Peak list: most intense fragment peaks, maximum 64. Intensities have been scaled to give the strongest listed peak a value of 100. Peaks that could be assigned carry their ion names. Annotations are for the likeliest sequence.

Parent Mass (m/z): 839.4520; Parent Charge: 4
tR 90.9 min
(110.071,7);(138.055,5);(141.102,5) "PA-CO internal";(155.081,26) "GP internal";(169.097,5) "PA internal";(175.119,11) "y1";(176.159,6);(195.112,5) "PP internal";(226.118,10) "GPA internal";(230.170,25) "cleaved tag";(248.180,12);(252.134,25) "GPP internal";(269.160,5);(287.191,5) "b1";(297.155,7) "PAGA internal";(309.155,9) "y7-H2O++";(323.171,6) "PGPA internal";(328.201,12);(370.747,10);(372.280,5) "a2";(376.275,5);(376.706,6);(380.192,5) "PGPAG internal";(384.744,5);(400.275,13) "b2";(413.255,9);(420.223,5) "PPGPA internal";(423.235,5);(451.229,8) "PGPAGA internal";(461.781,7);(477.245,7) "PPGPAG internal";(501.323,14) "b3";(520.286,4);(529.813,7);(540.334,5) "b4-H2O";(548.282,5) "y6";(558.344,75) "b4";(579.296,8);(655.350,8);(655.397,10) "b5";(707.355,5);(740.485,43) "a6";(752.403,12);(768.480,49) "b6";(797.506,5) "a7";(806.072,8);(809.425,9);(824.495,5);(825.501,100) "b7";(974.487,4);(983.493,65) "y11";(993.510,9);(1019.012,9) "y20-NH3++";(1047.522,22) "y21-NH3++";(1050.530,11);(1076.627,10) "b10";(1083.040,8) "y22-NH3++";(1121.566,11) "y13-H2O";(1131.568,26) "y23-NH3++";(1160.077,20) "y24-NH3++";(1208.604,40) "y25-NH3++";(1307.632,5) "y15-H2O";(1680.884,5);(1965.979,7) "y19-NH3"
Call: [TMT6plex]-GLTGPIGPPGPAGANGEK[TMT6plex]GEVGPPGPSGSTGAR [fairly confident, 90%]
Elemental formula: C139[13C]8H238N40[15N]2O47
Calculated monoisotopic mass: 3353.7734 Da
Share of listed intensity explained: 79%
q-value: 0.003
Protein: Collagen alpha-1(II) chain (Col2a1, P28481)
Location: 786-818
Species: Mus musculus
Observed mass: 3353.779 Da
Order taken from the database: P8-G10, P11-G22, P23-S27, G28-A32

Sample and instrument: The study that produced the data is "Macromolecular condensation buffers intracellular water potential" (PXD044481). Sample: Mus musculus. Experimental condition: material: primary lung fibroblasts; tmt channels: control, hypoosmotic, hyperosmotic, low temperature, high temperature (duplicates) mixed in one run. The proteins underwent trypsin digestion. Instrument used: Q Exactive. Fragmentation used: HCD.